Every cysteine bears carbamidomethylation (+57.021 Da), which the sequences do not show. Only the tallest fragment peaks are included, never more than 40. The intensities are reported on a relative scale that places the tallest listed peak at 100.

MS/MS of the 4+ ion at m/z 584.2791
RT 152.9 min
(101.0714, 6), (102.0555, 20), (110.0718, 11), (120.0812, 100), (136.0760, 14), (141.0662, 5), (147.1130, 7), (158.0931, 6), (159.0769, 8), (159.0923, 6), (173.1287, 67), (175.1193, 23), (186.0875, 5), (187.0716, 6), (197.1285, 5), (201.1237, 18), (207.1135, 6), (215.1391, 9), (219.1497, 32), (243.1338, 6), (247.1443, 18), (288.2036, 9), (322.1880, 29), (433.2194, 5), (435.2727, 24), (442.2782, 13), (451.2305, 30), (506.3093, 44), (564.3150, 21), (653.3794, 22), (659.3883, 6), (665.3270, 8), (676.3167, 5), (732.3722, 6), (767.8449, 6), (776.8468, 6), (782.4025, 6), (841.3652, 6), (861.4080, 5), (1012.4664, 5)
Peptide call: FVLEDGAHHMVDSNEFAFIR (good, 90%)
Modified residues: none
Formula: C105H152N28O31S
Calculated mass: 2333.0899 Da
Error: -1.1 ppm
Share of listed intensity explained: 55%
Backbone bonds with an ion: 8 of 19
Source protein: Elongation factor G, mitochondrial (GFM1, F1P0J0)
Residues: 596-615
Species: Gallus gallus
Neutral mass: 2333.087 Da
Residues whose order the peaks leave open: F1-V2, L3-D12, S13-N14
Peaks accounted for: 102.0555 (Imm-E), 110.0718 (Imm-H), 120.0812 (Imm-F), 158.0931 (y1-NH3), 175.1193 (y1), 215.1391 (internal LE-CO), 219.1497 (a2), 243.1338 (internal LE), 247.1443 (b2), 288.2036 (y2), 435.2727 (y3), 506.3093 (y4), 653.3794 (y5), 676.3167 (b12++), 767.8449 (b14-H2O++), 776.8468 (b14++), 841.3652 (b15++)

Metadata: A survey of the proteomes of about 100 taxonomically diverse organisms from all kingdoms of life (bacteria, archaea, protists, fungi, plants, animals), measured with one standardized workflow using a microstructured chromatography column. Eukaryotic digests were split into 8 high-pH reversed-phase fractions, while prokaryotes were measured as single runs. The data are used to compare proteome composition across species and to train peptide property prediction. The sample: organism: Gallus gallus; fraction: high-pH fraction 7. Proteolytic enzyme: trypsin. Fragmentation by HCD; spectra measured on Q Exactive.